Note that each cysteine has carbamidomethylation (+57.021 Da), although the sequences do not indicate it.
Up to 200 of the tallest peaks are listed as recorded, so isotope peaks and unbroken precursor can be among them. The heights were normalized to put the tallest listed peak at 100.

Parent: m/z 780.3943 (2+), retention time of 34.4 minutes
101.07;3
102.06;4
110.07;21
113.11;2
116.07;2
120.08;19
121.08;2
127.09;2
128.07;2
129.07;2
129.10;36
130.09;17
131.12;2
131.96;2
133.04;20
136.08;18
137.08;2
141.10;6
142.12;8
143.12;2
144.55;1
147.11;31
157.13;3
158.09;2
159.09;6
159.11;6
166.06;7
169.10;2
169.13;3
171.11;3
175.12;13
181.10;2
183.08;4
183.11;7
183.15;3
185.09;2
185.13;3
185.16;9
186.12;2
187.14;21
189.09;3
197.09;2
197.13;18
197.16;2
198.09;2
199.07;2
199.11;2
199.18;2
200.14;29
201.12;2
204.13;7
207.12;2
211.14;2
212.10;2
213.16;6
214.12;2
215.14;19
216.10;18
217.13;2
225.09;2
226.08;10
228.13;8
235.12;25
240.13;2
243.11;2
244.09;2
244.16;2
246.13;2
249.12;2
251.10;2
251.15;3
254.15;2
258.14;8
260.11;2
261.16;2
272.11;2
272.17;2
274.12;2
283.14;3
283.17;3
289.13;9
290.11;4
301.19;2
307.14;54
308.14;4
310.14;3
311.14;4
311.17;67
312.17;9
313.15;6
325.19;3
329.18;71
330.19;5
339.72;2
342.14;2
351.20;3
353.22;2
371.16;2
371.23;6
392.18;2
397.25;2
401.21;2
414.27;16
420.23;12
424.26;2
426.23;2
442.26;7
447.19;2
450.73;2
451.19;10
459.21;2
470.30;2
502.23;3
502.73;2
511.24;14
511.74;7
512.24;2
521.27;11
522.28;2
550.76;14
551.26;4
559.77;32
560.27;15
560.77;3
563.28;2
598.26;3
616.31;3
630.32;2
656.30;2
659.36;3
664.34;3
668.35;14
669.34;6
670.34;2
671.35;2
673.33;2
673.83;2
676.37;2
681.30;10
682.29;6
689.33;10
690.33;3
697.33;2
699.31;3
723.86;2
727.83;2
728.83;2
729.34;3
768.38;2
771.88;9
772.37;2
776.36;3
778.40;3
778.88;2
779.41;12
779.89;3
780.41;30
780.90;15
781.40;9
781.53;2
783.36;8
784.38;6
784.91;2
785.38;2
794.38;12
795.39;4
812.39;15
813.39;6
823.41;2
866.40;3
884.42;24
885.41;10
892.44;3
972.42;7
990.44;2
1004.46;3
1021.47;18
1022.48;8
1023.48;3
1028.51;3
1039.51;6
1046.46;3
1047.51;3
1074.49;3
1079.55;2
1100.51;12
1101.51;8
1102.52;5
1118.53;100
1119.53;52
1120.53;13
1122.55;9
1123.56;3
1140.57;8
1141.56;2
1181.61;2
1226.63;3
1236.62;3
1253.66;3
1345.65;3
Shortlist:
* LTNLPHTDFTLCK | secure
PTMs: only the fixed ones
Theoretical neutral mass: 1558.7814 Da
Intensity explained: 68%
Bonds covered: 12 of 12
Protein match: Eukaryotic translation initiation factor 3 subunit K (EIF3K, Q9UBQ5)
Protein positions: 74-86
Order taken from the database: none
Peak annotations:
H immonium 110.07
F immonium 120.08
F immonium isotope 121.08
y1-H2O 129.10
y1-NH3 130.09
C(cam) immonium 133.04
y1 147.11
int. LP-CO 183.15
a2 187.14
b2-H2O 197.13
int. TN-H2O 198.09
int. NL-CO 200.14
int. PH-CO 207.12
int. LP 211.14
b2 215.14
int. TN 216.10
int. NL 228.13
int. PH 235.12
int. LC-CO 246.13
int. FT 249.12
int. LC 274.12
y2-H2O 289.13
y2-NH3 290.11
a3 301.19
y2 307.14
y2 isotope 308.14
b3-H2O 311.17
b3-H2O isotope 312.17
int. NLP 325.19
b3 329.18
b3 isotope 330.19
y6++ 392.18
a4 414.27
y3 420.23
b4-H2O 424.26
int. TNLP 426.23
b4 442.26
int. PHTD 451.19
y8-H2O++ 502.23
y8-H2O++ isotope 502.73
y8++ 511.24
y8++ isotope 511.74
y4 521.27
y9-H2O++ 550.76
y9-H2O++ isotope 551.26
y9++ 559.77
y9++ isotope 560.27
y9++ 2nd isotope 560.77
int. PHTDF 598.26
y10++ 616.31
b6-NH3 659.36
y5 668.35
y11++ 673.33
y11++ isotope 673.83
b6 676.37
int. PHTDFT 699.31
y12++ 723.86
p-NH3++ 771.88
y6 783.36
y7-H2O 866.40
y7 884.42
b8 892.44
y8-NH3 1004.46
y8 1021.47
y8 isotope 1022.48
y8 2nd isotope 1023.48
b9 1039.51
y9-H2O 1100.51
y9-H2O isotope 1101.51
y9-H2O 2nd isotope 1102.52
y9 1118.53
y9 isotope 1119.53
y9 2nd isotope 1120.53
b10-H2O 1122.55
b10-H2O isotope 1123.56
b10 1140.57
b11-NH3 1236.62
b11 1253.66
y11 1345.65

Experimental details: Species: Homo sapiens. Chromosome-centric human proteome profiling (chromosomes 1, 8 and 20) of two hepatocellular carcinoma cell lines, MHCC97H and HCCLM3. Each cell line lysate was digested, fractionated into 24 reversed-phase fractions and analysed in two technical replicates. Sample conditions: run type: fraction series; strain: MHCC97H; material: cells; health: hepatocellular carcinoma; method: Q Exactive, data-dependent LC-MS/MS. Fragmentation used: HCD.